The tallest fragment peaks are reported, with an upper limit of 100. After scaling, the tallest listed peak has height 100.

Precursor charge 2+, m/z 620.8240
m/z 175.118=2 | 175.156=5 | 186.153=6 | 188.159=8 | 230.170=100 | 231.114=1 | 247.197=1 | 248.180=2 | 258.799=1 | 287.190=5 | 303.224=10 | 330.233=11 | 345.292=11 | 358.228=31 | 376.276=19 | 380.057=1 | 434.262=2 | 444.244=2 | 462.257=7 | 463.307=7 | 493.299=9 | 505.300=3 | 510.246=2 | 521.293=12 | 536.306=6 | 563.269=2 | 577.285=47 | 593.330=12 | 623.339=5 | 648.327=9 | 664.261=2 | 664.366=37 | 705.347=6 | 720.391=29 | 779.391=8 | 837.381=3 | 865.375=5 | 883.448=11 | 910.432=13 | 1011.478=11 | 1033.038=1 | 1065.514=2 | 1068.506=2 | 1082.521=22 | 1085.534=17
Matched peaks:
376.276: y1
536.306: y2
593.330: y3
664.366: y4
779.391: y5
910.432: y6
462.257: b2
577.285: b3
648.327: b4
705.347: b5
865.375: b6
444.244: b2-H2O
303.224: a1
434.262: a2
837.381: a6
230.170: whole tag
Possible sequences:
1. [TMT6plex]-TMDAGC[Carbamidomethyl]K[TMT6plex], probability 0.99
PTMs: a TMT 6/10/11-plex tag on the N-terminus, carbamidomethylation on C6 and a TMT 6/10/11-plex tag on K7 | Chemical formula: C45[13C]8H91N11[15N]2O16S2 | Intensity explained: 56% | Backbone bonds with an ion: 6 of 6 | From protein: Dual specificity mitogen-activated protein kinase kinase 3 (MAP2K3, P46734) | Position in protein: 222-228 | Species: Homo sapiens | Residues the ladder does not order: none

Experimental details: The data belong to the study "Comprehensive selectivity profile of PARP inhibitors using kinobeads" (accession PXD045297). This sample is of Homo sapiens origin. Sample conditions: material: lysate mix of HEK293, K-562, HepG2 cells and placenta; method: kinobeads pull-down, TMT labelled. Digested with trypsin.